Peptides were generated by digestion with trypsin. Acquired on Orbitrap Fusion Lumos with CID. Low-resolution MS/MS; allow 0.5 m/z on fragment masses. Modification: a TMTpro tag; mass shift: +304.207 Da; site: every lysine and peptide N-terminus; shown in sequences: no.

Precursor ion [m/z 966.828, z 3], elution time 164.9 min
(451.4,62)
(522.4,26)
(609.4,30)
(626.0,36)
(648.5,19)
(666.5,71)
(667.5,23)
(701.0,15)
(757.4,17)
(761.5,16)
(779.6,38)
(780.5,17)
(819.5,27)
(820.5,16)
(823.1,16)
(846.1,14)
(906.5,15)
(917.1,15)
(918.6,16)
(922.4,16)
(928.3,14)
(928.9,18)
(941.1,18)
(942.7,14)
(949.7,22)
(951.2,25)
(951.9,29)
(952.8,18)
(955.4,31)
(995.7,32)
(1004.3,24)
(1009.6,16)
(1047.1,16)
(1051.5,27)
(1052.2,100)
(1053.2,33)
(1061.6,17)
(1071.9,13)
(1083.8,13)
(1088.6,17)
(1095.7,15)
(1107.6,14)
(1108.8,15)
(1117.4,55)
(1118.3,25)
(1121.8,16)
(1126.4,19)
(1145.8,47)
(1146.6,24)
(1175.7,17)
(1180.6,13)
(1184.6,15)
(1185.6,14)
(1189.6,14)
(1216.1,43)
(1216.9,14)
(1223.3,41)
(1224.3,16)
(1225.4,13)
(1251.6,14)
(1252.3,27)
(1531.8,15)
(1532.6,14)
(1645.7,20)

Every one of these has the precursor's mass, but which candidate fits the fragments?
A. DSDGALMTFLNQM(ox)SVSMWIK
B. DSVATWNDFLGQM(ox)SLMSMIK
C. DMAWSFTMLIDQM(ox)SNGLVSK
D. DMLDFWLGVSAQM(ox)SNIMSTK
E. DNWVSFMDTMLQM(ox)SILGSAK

Candidate E. The b and y ion matches total 3 for A, 3 for B, 2 for C, 4 for D and 11 for E.

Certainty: probable, 95%
Assigned peaks: 451.4 -> y_1, 522.4 -> y_2, 609.4 -> y_3, 648.5 -> y_4-H2O, 666.5 -> y_4, 667.5 -> y_4 isotope, 757.4 -> b_10-H2O 2+, 761.5 -> y_5-H2O, 779.6 -> y_5, 780.5 -> y_5 isotope, 819.5 -> b_4, 820.5 -> b_4 isotope, 823.1 -> b_11 2+, 906.5 -> b_5, 1004.3 -> b_14 2+, 1117.4 -> b_16 2+, 1145.8 -> b_17 2+, 1184.6 -> b_7, 1185.6 -> b_7 isotope, 1531.8 -> b_10, 1532.6 -> b_10 isotope